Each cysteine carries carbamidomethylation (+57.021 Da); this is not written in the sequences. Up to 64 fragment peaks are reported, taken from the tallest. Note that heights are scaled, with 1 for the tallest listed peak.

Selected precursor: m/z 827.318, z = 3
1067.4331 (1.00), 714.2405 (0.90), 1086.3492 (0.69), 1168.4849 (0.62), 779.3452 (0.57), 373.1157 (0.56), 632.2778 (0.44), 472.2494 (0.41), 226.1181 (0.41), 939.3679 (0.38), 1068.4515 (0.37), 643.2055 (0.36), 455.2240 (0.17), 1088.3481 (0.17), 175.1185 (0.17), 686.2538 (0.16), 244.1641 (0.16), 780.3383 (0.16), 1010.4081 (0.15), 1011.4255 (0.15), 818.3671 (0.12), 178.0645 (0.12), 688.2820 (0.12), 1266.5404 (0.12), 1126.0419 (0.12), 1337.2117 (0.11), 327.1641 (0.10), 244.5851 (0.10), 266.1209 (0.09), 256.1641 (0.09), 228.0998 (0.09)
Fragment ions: y9 at 1067.4331, b6 at 714.2405, b9 at 1086.3492, y10 at 1168.4849, y6 at 779.3452, internal PCD at 373.1157, y5 at 632.2778, y4 at 472.2494, internal PQ at 226.1181, y7 at 939.3679, b5 at 643.2055, y4-NH3 at 455.2240, y1 at 175.1185, y8 at 1010.4081, internal PQT at 327.1641, internal HGA at 266.1209
Call: CQCHGAPCDPQTGACFCPAER via the M+1 peak
Conf.: good
Chemical formula: C97H147N33O34S5
Neutral mass: 2478.932 Da (M+1 peak)

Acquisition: Source species: Homo sapiens. Recorded for this sample: clinical group: rheumatoid arthritis; material: CD19+ B cells; treatment: tocilizumab; time: 4 months; method: LC-MS/MS Q Exactive. Enzymatic digestion was performed using trypsin. Fragmentation was done with HCD.